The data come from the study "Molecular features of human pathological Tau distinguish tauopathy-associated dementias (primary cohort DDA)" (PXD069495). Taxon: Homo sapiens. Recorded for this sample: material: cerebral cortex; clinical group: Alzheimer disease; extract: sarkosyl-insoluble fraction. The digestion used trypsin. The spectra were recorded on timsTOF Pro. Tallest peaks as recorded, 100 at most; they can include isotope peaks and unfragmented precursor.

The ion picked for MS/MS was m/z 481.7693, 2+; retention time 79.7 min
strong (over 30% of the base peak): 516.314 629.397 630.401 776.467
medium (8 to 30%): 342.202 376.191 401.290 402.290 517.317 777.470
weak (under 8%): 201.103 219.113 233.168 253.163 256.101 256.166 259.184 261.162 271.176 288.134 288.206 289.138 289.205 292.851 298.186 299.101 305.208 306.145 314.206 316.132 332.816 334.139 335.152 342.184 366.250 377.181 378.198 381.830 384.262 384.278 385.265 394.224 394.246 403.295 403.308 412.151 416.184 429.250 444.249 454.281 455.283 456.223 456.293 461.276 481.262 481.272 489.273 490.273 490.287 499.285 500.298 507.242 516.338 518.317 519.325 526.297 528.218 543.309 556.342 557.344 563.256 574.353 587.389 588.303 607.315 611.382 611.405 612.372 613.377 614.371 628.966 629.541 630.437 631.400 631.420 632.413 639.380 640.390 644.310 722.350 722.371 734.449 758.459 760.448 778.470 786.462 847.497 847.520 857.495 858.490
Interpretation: DAFLDLIR
Confidence in the match: 0.99
Formula: C44H71N11O13
Calculated mass: 961.5233 Da
Precursor error: +0.8 ppm
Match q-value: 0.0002
Termini: one end was not made by the enzyme
Interpreted peaks: 219.113 -> int AF | 261.162 -> int FL | 271.176 -> y2-NH3 | 288.206 -> y2 | 306.145 -> a3 | 316.132 -> b3-H2O | 334.139 -> b3 | 342.202 -> int LDL | 384.262 -> y3-NH3 | 385.265 -> y3-NH3 iso1 | 401.290 -> y3 | 402.290 -> y3 iso1 | 403.295 -> y3 iso2 | 455.283 -> int LDLI | 489.273 -> int FLDL | 490.273 -> int FLDL iso1 | 499.285 -> y4-NH3 | 516.314 -> y4 | 517.317 -> y4 iso1 | 518.317 -> y4 iso2 | 519.325 -> y4 iso3 | 611.382 -> y5-H2O | 612.372 -> y5-NH3 | 613.377 -> y5-NH3 iso1 | 629.397 -> y5 | 630.401 -> y5 iso1 | 631.400 -> y5 iso2 | 758.459 -> y6-H2O | 776.467 -> y6 | 777.470 -> y6 iso1 | 778.470 -> y6 iso2 | 847.497 -> y7